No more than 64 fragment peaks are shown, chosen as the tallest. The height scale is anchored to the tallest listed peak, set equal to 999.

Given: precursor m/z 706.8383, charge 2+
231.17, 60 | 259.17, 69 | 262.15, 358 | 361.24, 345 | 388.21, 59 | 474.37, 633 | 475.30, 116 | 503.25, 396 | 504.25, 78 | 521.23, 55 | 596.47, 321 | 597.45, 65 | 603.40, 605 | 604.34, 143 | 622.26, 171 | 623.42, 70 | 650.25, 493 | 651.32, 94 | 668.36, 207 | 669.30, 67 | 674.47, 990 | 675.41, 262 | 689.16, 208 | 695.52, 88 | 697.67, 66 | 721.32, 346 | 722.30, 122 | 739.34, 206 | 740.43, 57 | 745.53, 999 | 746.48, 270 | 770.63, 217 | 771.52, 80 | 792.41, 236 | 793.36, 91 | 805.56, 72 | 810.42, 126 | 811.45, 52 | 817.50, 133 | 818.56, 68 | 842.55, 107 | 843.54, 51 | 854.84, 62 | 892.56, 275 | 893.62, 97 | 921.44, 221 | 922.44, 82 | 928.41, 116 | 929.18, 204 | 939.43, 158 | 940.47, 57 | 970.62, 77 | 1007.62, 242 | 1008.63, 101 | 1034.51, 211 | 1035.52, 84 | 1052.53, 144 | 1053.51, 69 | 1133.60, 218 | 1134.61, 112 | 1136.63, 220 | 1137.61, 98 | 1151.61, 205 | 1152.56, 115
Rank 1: EFEDFAAELVSR
ID confidence: 99%
Elemental formula: C63H93N15O22; Monoisotopic mass: 1411.6620 Da; Bonds covered: 9 of 11; Observed mass: 1411.662 Da
Annotated peaks: 745.53 [y7], 674.47 [y6], 474.37 [y4], 603.40 [y5], 650.25 [b5-H2O], 503.25 [b4-H2O], 262.15 [y2], 721.32 [b6-H2O], 361.24 [y3], 892.56 [y8], 746.48 [y7 iso1], 675.41 [y6 iso1], 1007.62 [y9], 792.41 [b7-H2O], 921.44 [b8-H2O], 1136.63 [y10], 1133.60 [b10-H2O], 1034.51 [b9-H2O], 668.36 [b5], 739.34 [b6], 1151.61 [b10], 939.43 [b8], 1052.53 [b9], 604.34 [y5 iso1], 810.42 [b7], 722.30 [b6-H2O iso1], 475.30 [y4 iso1], 1152.56 [b10 iso1], 1134.61 [b10-H2O iso1], 1008.63 [y9 iso1], 1137.61 [y10 iso1], 893.62 [y8 iso1], 651.32 [b5-H2O iso1], 793.36 [b7-H2O iso1], 1035.52 [b9-H2O iso1], 922.44 [b8-H2O iso1], 504.25 [b4-H2O iso1], 259.17 [b2-H2O], 1053.51 [b9 iso1], 669.30 [b5 iso1], 388.21 [b3-H2O], 740.43 [b6 iso1], 940.47 [b8 iso1], 521.23 [b4], 811.45 [b7 iso1]

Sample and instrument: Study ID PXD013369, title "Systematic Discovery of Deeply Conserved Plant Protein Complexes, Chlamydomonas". Derived from Chlamydomonas reinhardtii. Sample conditions: run type: fraction series; strain: UTEX 2337 (cell wall-less); material: whole cells; extract: nuclear extract (CelLytic PN kit); method: size exclusion fractionation (BioSep-SEC-s4000), Orbitrap Fusion; fraction: 27. Protease for the digest: trypsin. The fragment scans are low resolution (about ±0.5 m/z).